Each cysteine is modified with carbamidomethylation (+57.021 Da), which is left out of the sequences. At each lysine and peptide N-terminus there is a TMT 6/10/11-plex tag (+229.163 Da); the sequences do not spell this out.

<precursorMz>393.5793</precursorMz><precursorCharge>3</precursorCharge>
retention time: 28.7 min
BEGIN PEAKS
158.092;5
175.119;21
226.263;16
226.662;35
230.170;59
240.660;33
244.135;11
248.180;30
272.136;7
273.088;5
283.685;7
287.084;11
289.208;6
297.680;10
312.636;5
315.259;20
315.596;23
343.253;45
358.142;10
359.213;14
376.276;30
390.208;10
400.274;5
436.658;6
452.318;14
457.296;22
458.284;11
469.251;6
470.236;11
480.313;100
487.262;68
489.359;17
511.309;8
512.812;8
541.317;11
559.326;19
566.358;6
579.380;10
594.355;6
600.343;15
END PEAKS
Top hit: IHVLPTNR
Match probability: 0.99
Modified residues: only the fixed ones; Mass error: +2.2 ppm; Matched intensity: 58%; Bond coverage: 6 of 7; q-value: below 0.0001; Protein: KAT8 regulatory NSL complex subunit 2 (KANSL2, Q9H9L4); Residues: 6-13
Matched peaks: 158.092: y(1)-NH3, 175.119: y(1), 230.170: cleaved tag, 240.660: b(2)^2, 244.135: y(4)^2, 272.136: y(2)-NH3, 315.259: a(1), 343.253: b(1), 390.208: y(3), 452.318: a(2), 469.251: y(4)-H2O, 470.236: y(4)-NH3, 480.313: b(2), 487.262: y(4), 579.380: b(3), 600.343: y(5)

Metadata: The sample analysed here came from Homo sapiens. Protease for the digest: trypsin. Instrument: Orbitrap Fusion; fragmentation: HCD.